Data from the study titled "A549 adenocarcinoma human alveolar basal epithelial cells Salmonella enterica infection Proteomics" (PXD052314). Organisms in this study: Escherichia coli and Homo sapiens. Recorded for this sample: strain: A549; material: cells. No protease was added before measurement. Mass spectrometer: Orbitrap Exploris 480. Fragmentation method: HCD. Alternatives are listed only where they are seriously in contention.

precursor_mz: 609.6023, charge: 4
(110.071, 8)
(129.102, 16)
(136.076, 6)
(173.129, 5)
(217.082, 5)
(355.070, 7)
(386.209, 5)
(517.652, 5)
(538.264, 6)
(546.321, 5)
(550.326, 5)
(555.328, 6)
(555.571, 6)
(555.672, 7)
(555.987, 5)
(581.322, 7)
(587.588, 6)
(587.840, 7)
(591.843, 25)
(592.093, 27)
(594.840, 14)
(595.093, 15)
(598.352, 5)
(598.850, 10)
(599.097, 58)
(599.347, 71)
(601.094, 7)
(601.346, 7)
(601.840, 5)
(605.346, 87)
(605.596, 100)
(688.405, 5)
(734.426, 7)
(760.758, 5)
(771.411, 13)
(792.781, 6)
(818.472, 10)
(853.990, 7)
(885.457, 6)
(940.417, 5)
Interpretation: RYRPRAPIIAVTRNPQTARQA
Chance of being right: 60%
Next best: other, probability 40%
Observed mass: 2434.380 Da
Ions assigned:
ion	m/z
Y immonium	136.08
y7 2+	386.21
b13 3+	517.65
b14 3+	555.67
p-NH3 4+	605.35
p-NH3 4+ 13C	605.60
y7	771.41
y15 2+	818.47
y16 2+	853.99
y8	885.46